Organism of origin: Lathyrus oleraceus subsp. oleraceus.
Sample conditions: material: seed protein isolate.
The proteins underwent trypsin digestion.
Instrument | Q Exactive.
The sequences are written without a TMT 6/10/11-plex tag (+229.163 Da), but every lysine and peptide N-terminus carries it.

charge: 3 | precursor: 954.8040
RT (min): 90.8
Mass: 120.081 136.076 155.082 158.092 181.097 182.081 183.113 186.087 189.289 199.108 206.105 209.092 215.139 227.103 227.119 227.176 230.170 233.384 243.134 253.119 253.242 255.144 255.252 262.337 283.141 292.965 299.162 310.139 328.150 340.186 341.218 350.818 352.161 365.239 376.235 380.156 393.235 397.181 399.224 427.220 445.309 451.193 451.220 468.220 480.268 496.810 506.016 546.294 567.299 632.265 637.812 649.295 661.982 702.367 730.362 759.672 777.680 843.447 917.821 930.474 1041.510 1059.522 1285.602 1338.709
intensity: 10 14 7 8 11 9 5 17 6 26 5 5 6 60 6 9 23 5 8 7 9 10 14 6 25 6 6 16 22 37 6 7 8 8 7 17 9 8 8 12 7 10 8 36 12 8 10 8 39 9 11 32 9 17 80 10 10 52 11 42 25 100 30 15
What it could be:
  YSSYISEPELIEFPTEVPGQNAY, probability 0.99
Modifications: only the fixed ones
Molecular formula: C129[13C]4H193N26[15N]O43
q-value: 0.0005
Specificity: one end was not made by the enzyme
Order not fixed by the main ion series: P8-V17, P18-N21
Peaks accounted for:
imm F 120.08
imm Y 136.08
internal PG 155.08
internal GQ-CO 158.09
internal PT-H2O 181.10
y1 182.08
internal GQ 186.09
internal PT 199.11
internal EP-H2O 209.09
internal EL-CO 215.14
internal EP 227.10
internal LI 227.18
intact tag 230.17
internal EL 243.13
y2 253.12
internal PGQ 283.14
internal PTE-H2O 310.14
internal PTE 328.15
internal PEL 340.19
a1 365.24
b1 393.24
internal PGQN 397.18
internal ISEP 427.22
internal SSYI 451.22
internal PGQNA 468.22
b2 480.27
b3 567.30
y6-NH3 632.27
y6 649.30
a4 702.37
b4 730.36
b5 843.45
b6 930.47
b7-H2O 1041.51
b7 1059.52